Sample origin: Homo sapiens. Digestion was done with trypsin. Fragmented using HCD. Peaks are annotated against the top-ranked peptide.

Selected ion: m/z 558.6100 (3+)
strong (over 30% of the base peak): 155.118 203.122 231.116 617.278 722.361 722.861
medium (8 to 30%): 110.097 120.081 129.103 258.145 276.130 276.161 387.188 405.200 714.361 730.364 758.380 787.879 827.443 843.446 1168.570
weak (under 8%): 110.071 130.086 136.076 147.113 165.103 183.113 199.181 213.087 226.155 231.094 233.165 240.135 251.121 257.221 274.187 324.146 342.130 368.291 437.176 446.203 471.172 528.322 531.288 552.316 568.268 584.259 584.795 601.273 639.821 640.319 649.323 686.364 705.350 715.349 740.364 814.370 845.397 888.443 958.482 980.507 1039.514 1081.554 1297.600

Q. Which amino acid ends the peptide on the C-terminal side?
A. Lysine [K].

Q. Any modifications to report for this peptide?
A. No modifications to list.

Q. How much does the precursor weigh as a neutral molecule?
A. 1672.808 Da, found by subtracting 1.00728 from the m/z and multiplying the difference by 3.

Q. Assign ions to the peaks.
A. [(203.122, "a2"), (617.278, "y5"), (722.861, "y12++ iso1"), (722.361, "y12++"), (231.116, "b2"), (730.364, "y6"), (120.081, "Imm-F"), (129.103, "y1-H2O"), (787.879, "y13++"), (843.446, "y7"), (258.145, "y2-H2O"), (387.188, "y3-H2O"), (405.200, "y3"), (147.113, "y1"), (980.507, "y8"), (130.086, "y1-NH3"), (584.795, "y10++"), (640.319, "y11-NH3++"), (1081.554, "y9"), (471.172, "PDEE internal"), (110.071, "Imm-H"), (342.130, "PDE internal"), (213.087, "PD internal"), (639.821, "y11-H2O++")]

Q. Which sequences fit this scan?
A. VMFQSTHILPDEEK (prob. 99%)

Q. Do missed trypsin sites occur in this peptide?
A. Missed sites: 0.